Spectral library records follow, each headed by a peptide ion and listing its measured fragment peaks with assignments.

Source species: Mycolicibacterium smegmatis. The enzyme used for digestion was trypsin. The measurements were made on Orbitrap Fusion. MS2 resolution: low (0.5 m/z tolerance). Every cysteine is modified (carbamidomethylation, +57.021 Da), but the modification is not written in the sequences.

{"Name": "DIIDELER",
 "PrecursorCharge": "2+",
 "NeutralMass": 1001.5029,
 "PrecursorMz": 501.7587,
 "mz_values": [788.14,775.47,774.42,721.00,662.35,661.37,660.34,639.86,582.21,571.27,563.13,547.35,546.29,537.42,529.36,528.32,487.22,480.26,477.95,473.82,461.21,451.71,418.33,417.45,409.12,400.12,381.30,358.16,349.50,332.94,319.22,304.13,288.17,287.14,269.20,245.21,244.07,243.05,233.24,231.01,229.13,226.09,202.20,201.14,199.11,197.16,187.22,185.19,183.12,177.27,175.13,173.11,169.15,159.13,158.05,156.99,156.07,143.16,141.02,135.99,133.19,130.16,129.06,120.20],
 "intensity_values": [0.02,0.13,0.53,0.04,0.09,0.57,0.02,0.04,0.02,0.02,0.03,0.09,0.26,0.02,0.03,0.05,0.02,0.03,0.03,0.02,0.02,0.02,0.04,0.15,0.04,0.06,0.02,0.06,0.04,0.05,0.03,0.04,0.03,0.07,0.03,0.03,0.03,0.03,0.03,0.03,0.24,0.04,0.05,1.00,0.03,0.03,0.04,0.04,0.04,0.02,0.25,0.04,0.03,0.03,0.02,0.04,0.07,0.02,0.06,0.04,0.02,0.03,0.05,0.03],
 "assignment": ["","y6+i","y6","","y5+i","y5","","","","","","y4+i","y4","","","y4-H2O","","","","","","","y3+i","y3","","","","","","","","y2","","y2-NH3","","","","","","","b2","","","a2","","","","","","","y1","","","","","","","","","","","","",""]}
Conf.: very strong, 99%

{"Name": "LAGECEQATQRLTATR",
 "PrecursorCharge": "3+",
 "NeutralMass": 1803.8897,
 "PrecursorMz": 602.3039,
 "mz_values": [1088.57,1030.63,916.55,904.46,903.49,902.46,885.50,846.42,845.54,799.44,798.48,789.42,788.43,772.48,771.48,719.39,718.37,717.39,688.44,660.29,659.34,631.24,630.36,609.98,575.32,560.28,544.54,543.27,532.33,531.31,515.32,468.23,467.21,433.29,432.25,428.20,415.23,414.13,400.04,386.21,374.16,361.22,357.25,344.22,341.27,327.23,303.14,258.18,242.14,230.07,229.09,227.18,213.15,197.16,187.13,186.13,185.10,183.11,175.20,159.09,158.08,136.15,130.14,129.12],
 "intensity_values": [0.07,0.10,0.07,0.10,0.26,0.44,0.10,0.08,0.15,0.12,0.16,0.13,0.28,0.15,0.19,0.11,0.28,0.67,0.07,0.11,0.21,0.08,0.14,0.10,0.10,0.16,0.17,0.07,0.27,1.00,0.07,0.07,0.12,0.21,0.75,0.07,0.17,0.08,0.12,0.11,0.09,0.19,0.08,0.14,0.13,0.10,0.07,0.28,0.07,0.09,0.07,0.07,0.11,0.07,0.13,0.09,0.42,0.12,0.43,0.76,0.13,0.17,0.19,0.31],
 "assignment": ["b10","","","","","","","","y7","","","b7+i","b7","","","","y6+i","y6","","","","","","","","","","y5-H2O","b5+i","b5","","","","","","","","","","","","","","","","","","y2-H2O","b3","","","","","","","","b2","","y1","","","","",""]}
Conf.: strong, 90%
Next best: KIVSDGNGMNAWVAWR via the M+1 peak, very weak, 5%